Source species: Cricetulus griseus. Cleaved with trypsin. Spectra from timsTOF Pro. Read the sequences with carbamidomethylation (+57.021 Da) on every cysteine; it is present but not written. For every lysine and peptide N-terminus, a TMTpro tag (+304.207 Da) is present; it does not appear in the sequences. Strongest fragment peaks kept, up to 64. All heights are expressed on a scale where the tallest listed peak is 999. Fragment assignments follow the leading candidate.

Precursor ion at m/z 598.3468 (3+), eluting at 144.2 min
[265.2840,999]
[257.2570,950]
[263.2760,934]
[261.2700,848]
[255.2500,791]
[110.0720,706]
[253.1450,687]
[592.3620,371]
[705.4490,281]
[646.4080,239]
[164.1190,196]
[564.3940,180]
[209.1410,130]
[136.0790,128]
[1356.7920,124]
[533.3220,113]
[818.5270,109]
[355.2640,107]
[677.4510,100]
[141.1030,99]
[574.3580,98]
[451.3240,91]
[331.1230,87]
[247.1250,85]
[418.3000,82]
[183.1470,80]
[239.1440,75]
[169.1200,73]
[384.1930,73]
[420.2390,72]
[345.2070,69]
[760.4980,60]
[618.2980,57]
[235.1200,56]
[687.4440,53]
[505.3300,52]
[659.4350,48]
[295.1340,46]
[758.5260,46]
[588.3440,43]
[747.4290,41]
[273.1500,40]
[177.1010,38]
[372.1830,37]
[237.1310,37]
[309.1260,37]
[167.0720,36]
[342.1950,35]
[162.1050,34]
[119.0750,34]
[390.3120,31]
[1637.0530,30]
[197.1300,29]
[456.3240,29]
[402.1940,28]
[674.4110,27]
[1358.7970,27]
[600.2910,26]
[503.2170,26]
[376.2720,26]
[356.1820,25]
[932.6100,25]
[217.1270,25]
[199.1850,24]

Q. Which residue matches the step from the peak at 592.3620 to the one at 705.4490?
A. Spacing 113.0870 -> leucine or isoleucine (L/I), residue mass 113.0841.

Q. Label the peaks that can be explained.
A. [(110.0720, "immonium H"), (247.1250, "y2+"), (384.1930, "y3+"), (418.3000, "b1+"), (505.3300, "b2+"), (574.3580, "b3-H2O+"), (592.3620, "b3+"), (600.2910, "y5-H2O+"), (618.2980, "y5+"), (677.4510, "a4+"), (687.4440, "b4-H2O+"), (705.4490, "b4+"), (818.5270, "b5+")]

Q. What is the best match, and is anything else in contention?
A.
* LSSLIILMPHHVE, probability 99%

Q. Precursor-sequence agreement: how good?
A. Theory gives m/z 598.3487; the error is then -3.1 ppm.